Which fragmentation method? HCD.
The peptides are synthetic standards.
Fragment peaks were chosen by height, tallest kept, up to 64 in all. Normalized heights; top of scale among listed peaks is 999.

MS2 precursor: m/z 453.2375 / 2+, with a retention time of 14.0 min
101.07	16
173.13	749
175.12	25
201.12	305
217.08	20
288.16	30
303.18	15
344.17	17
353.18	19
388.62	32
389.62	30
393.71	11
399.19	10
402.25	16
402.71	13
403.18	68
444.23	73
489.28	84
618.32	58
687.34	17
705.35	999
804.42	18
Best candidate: TVSESVQR
Conf.: 0.99
Not ruled out: nothing close
Precursor error: -1.1 ppm
Intensity explained: 98%
Bonds covered: 7 of 7
Precursor neutral mass: 904.460 Da
Order not fixed by the main ion series: none
Fragment matches:
705.35  y6
173.13  a2
201.12  b2
489.28  y4
444.23  prec-H2O^2
403.18  int. VSES
618.32  y5
288.16  b3
175.12  y1
217.08  int. SE
353.18  y6^2
804.42  y7
687.34  y6-H2O
344.17  y6-H2O^2
101.07  imm. Q
402.25  y3
303.18  y2
402.71  y7^2
393.71  y7-H2O^2
399.19  b4-H2O